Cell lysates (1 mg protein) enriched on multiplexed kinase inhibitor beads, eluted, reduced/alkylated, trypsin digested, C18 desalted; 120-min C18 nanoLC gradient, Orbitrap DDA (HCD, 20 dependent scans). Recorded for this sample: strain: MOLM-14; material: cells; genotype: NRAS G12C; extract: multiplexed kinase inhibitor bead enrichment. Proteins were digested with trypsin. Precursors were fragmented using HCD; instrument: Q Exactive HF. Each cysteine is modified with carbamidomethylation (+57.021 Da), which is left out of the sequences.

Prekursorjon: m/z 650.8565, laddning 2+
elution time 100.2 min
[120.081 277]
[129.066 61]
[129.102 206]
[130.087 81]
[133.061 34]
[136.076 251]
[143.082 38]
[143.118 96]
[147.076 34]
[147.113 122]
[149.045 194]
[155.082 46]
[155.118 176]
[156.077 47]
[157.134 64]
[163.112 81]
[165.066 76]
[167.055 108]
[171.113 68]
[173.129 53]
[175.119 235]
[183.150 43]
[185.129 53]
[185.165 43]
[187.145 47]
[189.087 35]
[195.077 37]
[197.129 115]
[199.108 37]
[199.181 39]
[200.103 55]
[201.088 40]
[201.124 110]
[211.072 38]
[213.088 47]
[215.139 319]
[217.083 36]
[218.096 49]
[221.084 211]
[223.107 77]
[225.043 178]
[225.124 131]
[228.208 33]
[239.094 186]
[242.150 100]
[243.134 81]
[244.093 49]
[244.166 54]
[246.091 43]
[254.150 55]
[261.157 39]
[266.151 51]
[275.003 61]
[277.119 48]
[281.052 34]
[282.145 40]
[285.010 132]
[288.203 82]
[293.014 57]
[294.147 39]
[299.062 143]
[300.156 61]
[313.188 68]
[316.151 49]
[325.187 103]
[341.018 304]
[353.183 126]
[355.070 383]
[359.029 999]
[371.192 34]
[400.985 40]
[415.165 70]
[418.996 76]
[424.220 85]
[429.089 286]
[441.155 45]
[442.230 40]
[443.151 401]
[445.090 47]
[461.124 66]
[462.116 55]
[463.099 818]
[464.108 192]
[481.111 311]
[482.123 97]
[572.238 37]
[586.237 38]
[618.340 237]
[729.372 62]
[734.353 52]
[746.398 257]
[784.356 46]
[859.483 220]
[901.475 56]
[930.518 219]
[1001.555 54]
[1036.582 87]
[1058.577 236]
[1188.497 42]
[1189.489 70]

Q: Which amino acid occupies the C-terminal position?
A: Arginine (R)

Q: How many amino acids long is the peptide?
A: The peptide has 12 residues.

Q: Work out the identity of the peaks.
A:
175.119: y1
288.203: y2
618.340: y5
746.398: y6
859.483: y7
930.518: y8
1001.555: y9
1058.577: y10
243.134: b2
300.156: b3
371.192: b4
442.230: b5
729.372: y6-NH3
225.124: b2-H2O
282.145: b3-H2O
353.183: b4-H2O
424.220: b5-H2O
215.139: a2
200.103: internal GAA
242.150: internal LGA
313.188: internal ALQ

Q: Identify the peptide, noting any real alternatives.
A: ELGAALQGCLLR, probability 99%

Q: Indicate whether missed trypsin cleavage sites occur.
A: There are none.

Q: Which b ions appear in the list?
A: b2, b3, b4 and b5.